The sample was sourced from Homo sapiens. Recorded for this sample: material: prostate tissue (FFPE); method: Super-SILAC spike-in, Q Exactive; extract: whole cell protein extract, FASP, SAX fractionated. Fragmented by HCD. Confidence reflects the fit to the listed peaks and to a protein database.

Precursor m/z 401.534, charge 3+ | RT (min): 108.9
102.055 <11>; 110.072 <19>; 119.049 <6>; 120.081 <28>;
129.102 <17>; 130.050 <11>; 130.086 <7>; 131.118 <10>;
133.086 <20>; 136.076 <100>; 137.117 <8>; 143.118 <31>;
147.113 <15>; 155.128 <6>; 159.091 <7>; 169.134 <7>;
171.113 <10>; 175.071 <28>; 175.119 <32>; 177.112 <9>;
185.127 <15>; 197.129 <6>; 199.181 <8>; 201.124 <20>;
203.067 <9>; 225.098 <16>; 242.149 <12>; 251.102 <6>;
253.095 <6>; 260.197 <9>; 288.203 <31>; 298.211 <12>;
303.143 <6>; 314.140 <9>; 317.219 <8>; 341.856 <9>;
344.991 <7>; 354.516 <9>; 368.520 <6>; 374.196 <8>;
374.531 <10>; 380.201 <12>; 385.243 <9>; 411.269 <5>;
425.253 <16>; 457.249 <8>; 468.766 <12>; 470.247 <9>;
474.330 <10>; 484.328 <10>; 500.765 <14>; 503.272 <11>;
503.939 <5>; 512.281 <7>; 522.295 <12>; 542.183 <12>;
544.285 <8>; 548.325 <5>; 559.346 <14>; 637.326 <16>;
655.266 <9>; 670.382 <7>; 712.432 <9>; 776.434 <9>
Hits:
- DSSHDLM(+15.99)LLR	0.99
Modified residues: oxidation on M7
Molecular formula: C49H83N15O18S
Calculated mass: 1201.5761 Da
Intensity explained: 30%
Bonds covered: 8 of 9
Observed mass: 1201.580 Da
Order not shown by the fragments: M7-L8
Annotated peaks:
- y1, 175.119
- y2, 288.203
- a2, 175.071
- H immonium, 110.072
- y7-CH4SO²⁺, 425.253
- y8²⁺, 500.765
- b5, 542.183
- precursor-CH4SO³⁺, 380.201
- y8-CH4SO²⁺, 468.766
- y4-CH4SO, 484.328
- b6, 655.266
- y6-CH4SO, 712.432
- b2, 203.067
- y6, 776.434
- y7²⁺, 457.249
- y9²⁺, 544.285
- y9-CH4SO²⁺, 512.281
- y4, 548.325